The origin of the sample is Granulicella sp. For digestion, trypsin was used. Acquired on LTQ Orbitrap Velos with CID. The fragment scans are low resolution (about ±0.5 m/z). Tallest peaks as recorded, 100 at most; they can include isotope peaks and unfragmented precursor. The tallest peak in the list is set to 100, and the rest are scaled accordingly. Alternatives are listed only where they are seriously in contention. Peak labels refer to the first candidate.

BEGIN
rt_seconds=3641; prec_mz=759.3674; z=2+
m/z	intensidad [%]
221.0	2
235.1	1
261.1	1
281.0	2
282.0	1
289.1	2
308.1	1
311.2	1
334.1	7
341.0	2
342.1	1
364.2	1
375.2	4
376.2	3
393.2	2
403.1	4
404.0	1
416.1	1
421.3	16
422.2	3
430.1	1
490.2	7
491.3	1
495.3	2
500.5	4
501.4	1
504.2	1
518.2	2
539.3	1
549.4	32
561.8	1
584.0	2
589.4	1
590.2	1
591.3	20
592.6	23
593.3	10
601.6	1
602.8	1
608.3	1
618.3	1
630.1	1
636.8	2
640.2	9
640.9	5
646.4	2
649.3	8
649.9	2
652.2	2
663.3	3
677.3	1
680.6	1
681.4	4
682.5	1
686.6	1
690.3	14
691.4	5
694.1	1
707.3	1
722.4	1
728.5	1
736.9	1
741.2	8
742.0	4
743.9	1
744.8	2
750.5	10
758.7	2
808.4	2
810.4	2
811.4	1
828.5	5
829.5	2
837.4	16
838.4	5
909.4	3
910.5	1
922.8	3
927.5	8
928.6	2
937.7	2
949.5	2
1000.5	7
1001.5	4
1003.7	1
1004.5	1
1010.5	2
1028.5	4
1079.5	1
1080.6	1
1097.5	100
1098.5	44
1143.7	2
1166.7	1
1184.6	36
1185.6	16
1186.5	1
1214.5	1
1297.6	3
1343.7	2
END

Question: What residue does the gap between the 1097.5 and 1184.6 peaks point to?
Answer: The interval measures 87.1 and matches serine (S), residue mass 87.0.

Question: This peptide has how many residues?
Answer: Residues: 13.

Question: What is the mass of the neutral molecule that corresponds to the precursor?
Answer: M = (m/z − 1.00728) × 2 = 1516.720 Da.

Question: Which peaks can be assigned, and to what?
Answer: 221.0 b2, 334.1 b3, 375.2 y3, 403.1 b4-H2O, 404.0 b4-H2O isotope, 421.3 b4, 422.2 b4 isotope, 549.4 y9++, 591.3 y5, 592.6 y10++, 640.2 y11-H2O++, 649.3 y11++, 663.3 b6-H2O, 681.4 b6, 682.5 b6 isotope, 690.3 y6, 691.4 y6 isotope, 750.5 p-H2O++, 828.5 b7, 829.5 b7 isotope, 837.4 y7, 838.4 y7 isotope, 909.4 b8-H2O, 910.5 b8-H2O isotope, 927.5 b8, 928.6 b8 isotope, 1028.5 b9, 1097.5 y9, 1098.5 y9 isotope, 1184.6 y10, 1185.6 y10 isotope, 1297.6 y11

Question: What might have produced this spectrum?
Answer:
#1 GYLSPYFVTDAER (0.99)